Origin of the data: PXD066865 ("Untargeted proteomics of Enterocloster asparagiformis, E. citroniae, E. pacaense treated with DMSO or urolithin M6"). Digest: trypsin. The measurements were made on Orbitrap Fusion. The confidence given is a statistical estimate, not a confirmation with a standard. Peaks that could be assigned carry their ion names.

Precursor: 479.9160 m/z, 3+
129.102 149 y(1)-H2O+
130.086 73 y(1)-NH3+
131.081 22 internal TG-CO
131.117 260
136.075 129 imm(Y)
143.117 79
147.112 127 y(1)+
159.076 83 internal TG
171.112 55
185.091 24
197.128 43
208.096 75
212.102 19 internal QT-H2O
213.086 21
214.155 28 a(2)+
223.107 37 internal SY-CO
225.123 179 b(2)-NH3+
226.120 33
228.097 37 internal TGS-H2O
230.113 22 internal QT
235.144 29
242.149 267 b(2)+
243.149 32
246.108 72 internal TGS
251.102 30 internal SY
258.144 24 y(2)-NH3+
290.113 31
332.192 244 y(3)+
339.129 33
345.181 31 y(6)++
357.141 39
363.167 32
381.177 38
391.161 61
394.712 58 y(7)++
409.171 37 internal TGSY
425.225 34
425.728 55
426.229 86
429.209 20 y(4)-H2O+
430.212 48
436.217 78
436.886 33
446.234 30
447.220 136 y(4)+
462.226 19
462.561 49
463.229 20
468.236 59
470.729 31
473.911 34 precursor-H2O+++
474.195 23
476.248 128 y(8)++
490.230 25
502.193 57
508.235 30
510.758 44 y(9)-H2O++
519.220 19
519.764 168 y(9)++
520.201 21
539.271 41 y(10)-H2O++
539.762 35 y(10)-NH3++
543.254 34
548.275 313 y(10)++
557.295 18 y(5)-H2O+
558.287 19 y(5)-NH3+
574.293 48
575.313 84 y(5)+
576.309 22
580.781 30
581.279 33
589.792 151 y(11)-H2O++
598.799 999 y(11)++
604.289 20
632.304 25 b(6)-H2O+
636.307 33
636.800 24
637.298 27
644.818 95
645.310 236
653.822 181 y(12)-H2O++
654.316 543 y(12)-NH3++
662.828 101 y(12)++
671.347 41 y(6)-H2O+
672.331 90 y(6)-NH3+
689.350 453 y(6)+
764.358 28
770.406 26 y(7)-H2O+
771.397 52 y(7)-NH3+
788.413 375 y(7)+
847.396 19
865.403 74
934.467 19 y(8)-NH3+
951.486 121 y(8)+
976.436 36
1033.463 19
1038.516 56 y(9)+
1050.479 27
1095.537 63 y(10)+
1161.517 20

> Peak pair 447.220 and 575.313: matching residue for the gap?
The gap amounts to 128.093; the matching residue is lysine (K) at residue mass 128.095.

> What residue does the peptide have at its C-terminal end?
K = lysine.

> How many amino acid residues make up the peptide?
It has 13 residues.

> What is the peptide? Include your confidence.
LQTGSYVNKDGQK
Confidence: 99%
Other candidates: none in contention